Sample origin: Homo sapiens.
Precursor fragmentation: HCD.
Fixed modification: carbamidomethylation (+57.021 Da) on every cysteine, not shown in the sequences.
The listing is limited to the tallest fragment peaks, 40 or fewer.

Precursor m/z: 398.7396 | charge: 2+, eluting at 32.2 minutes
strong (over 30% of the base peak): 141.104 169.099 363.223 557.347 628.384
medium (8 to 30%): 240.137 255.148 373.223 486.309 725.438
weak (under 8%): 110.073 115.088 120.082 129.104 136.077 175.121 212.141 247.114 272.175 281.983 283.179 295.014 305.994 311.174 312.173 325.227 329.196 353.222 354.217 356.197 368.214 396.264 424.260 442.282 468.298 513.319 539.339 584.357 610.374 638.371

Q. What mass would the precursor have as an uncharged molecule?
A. The neutral mass is 795.465 Da, from (m/z − 1.00728) × 2.

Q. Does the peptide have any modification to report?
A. No.

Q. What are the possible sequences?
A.
#1 APAALTPR, probability 99%

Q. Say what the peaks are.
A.
mz,ion
628.38,y6
557.35,y5
363.22,y7²⁺
169.10,b2
141.10,a2
486.31,y4
240.14,b3
373.22,y3
255.15,y2-NH3
725.44,y7
272.18,y2
175.12,y1
311.17,b4
468.30,y4-H2O
283.18,a4
610.37,y6-H2O
353.22,internal PAAL
354.22,y7-H2O²⁺
356.20,y3-NH3
212.14,a3
396.26,a5
539.34,y5-H2O
424.26,b5

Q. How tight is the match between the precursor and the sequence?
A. Using the theoretical m/z of 398.7374, one obtains an error of +5.5 ppm.